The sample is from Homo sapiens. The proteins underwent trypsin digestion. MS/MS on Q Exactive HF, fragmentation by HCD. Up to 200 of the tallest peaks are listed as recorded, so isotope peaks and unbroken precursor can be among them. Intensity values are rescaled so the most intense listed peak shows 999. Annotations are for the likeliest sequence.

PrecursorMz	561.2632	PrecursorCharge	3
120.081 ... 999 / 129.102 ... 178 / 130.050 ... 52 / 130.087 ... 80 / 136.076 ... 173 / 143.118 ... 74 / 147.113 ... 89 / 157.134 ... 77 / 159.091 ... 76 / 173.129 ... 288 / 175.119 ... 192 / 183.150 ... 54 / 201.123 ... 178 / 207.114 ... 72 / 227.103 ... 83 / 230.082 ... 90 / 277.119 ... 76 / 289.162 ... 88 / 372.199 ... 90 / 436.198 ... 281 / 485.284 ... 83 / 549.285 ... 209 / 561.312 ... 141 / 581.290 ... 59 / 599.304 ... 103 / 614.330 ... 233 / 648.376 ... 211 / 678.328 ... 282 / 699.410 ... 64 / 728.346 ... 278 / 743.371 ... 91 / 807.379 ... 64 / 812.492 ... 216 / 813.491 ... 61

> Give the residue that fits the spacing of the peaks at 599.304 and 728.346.
Gap 129.042: glutamate (E), residue mass 129.043.

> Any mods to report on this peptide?
Yes, it has oxidation on M12.

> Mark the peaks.
imm(F) 120.081
int. LS-28 173.129
y5 678.328
y3 436.198
b7 728.346
y5-64 614.330
y4 549.285
y1 175.119
int. LS 201.123
b6 599.304
y6-64 743.371
y3-64 372.199
y2 289.162
y4-64 485.284
int. EF 277.119
b6-18 581.290

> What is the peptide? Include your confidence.
TPLSEAEFEEIM[Oxidation]NR [almost certain, 99%]

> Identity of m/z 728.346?
The peak at m/z 728.346 belongs to b7, i.e. the first 7 residues (TPLSEAE), charge 1+.

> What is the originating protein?
Cleavage and polyadenylation specificity factor subunit 6 (CPSF6, Q16630), residues 407 to 420.